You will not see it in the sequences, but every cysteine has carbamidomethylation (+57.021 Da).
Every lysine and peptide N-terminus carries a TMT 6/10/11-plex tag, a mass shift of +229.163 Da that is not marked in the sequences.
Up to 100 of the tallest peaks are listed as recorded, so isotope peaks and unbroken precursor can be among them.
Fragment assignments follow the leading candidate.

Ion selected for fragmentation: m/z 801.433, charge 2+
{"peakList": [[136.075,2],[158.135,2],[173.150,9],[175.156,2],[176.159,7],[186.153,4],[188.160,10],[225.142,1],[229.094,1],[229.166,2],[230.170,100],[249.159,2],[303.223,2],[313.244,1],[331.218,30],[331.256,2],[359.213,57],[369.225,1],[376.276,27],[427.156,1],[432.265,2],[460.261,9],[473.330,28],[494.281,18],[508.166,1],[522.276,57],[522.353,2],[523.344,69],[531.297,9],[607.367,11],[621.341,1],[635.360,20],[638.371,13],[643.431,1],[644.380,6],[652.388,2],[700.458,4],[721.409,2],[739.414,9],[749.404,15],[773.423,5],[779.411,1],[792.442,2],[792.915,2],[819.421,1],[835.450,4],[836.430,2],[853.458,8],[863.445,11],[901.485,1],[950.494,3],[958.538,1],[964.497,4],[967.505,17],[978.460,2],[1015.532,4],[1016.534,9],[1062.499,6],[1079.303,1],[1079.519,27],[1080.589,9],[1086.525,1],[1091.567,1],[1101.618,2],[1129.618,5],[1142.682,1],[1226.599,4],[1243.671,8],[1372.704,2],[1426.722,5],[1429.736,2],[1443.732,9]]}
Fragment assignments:
376.28	y(1) +K
523.34	y(2) +F
638.37	y(3) +D
739.41	y(4) +T
853.46	y(5) +N
967.51	y(6) +N
1080.59	y(7) +I
359.21	b(1) +E
522.28	b(2) +Y
635.36	b(3) +I
749.40	b(4) +N
863.45	b(5) +N
964.50	b(6) +T
1079.52	b(7) +D
1226.60	b(8) +F
621.34	y(3)-NH3
721.41	y(4)-H2O
835.45	y(5)-H2O
836.43	y(5)-NH3
1062.50	b(7)-NH3
331.22	a(1)
494.28	a(2)
607.37	a(3)
792.92	prec-NH3(2+)
229.09	int. NN
136.08	imm(Y)
230.17	intact tag
ID: EYINNTDFK, probability 0.99
Intensity explained: 75% | Cleavages seen: 8 of 8 | Taxon: Homo sapiens

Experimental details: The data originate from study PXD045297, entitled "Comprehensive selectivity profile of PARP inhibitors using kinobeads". Source species: Homo sapiens. Conditions of this sample: material: lysate mix of HEK293, K-562, HepG2 cells and placenta; method: kinobeads pull-down, TMT labelled. Digestion was done with trypsin.